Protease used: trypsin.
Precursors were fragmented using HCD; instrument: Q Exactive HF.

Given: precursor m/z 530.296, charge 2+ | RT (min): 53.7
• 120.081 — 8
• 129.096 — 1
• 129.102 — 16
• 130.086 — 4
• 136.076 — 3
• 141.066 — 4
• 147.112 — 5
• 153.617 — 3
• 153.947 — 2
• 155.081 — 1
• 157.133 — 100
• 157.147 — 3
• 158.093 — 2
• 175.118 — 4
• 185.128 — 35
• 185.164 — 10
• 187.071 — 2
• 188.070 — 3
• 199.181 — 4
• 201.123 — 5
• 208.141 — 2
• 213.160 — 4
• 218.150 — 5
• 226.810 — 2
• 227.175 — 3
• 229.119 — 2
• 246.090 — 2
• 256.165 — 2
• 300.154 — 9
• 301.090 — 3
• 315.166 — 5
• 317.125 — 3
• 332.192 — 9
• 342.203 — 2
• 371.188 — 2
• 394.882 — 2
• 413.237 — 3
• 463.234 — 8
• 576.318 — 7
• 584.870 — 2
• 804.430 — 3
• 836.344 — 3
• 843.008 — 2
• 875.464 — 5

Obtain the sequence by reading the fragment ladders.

Precursor (2+) at m/z 530.296: neutral mass 1058.577 Da.

y ions, from the C-terminus, starting at water plus a proton (19.018):
y1 147.112: +128.094 = K
y2 218.150: +71.038 = A
y3 332.192: +114.042 = N
y4 463.234: +131.042 = M
y5 576.318: +113.084 = L/I
y7 804.430: +228.112 = a gap, perhaps D + L/I, or E + V, or M + P
y8 875.464: +71.034 = A
Subtract the last y ion from the whole peptide (MH+): 184.12 = a gap, perhaps A + L/I

b series, read from the N-terminus, starting from a proton (1.007):
b2 185.128: +184.121 = a gap, perhaps A + L/I
b3 256.165: +71.037 = A
b4 371.188: +115.023 = D

Given the precursor mass, the b ion at 371.188 and the y ion at 576.318 break bonds that are 113.09 apart: L/I

Sequence with mass gaps: {184.121}ADLLMNAK. L = Leu or Ile.

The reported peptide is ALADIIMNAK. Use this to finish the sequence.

Gap 184.121 -> AL (184.121)
Calculated mass 1058.579 Da; observed 1058.577 Da.

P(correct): 99%
Matched peaks:
129.102: y1-H2O
130.086: y1-NH3
147.112: y1
157.133: a2
185.128: b2
187.071: internal-AD
199.181: internal-II-CO
201.123: y2-NH3
218.150: y2
227.175: internal-II
229.119: internal-DI
246.090: internal-MN
256.165: b3
300.154: internal-LAD
315.166: y3-NH3
317.125: internal-MNA
332.192: y3
342.203: internal-DII
371.188: b4
413.237: internal-LADI
463.234: y4
576.318: y5
804.430: y7
875.464: y8